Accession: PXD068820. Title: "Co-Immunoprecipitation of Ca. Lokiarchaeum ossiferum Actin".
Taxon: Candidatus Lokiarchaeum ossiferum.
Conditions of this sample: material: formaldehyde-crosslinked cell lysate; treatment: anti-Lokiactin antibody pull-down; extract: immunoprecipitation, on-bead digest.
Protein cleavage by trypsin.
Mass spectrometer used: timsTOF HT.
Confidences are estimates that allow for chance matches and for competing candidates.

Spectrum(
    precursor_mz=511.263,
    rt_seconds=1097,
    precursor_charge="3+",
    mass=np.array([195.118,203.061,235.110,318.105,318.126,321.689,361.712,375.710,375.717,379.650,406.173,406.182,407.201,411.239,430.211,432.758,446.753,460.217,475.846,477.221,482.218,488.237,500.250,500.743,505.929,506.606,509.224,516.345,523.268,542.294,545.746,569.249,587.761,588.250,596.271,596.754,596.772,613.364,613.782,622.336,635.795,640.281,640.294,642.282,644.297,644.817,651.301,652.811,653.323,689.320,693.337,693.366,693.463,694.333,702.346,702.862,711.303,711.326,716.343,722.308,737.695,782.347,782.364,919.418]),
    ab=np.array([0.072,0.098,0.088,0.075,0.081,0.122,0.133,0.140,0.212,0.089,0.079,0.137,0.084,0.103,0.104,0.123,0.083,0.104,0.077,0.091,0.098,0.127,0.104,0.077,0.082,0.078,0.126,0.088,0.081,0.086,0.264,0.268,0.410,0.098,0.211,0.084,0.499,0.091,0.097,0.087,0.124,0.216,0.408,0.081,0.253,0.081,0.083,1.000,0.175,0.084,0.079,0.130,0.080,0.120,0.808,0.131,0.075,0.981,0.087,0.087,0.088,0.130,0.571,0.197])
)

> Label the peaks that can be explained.
406.18 y3 +AC[Carbamidomethyl]R | 569.25 y4 +Y | 640.28 y5 +A | 711.33 y6 +A | 782.36 y7 +A | 919.42 y8 +H | 460.22 y8^2 | 545.75 y10^2 +GN | 596.27 y11^2 +T | 652.81 y12^2 +I | 702.35 y13^2 +V | 613.36 b6 | 375.72 b7^2 +H | 411.24 b8^2 +A | 446.75 b9^2 +A | 318.13 y2-17 | 587.76 y11-17^2 | 644.30 y12-17^2 | 693.34 y13-18^2 | 235.11 internal AY

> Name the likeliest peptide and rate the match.
KVITGNHAAAYAC[Carbamidomethyl]R, 0.99

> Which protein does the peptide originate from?
Ketoisovalerate oxidoreductase subunit VorA (NEF87_002289, A0ABY6HU73), residues 5 to 18.

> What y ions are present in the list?
y3, y4, y5, y6, y7, y8, y10, y11, y12 and y13.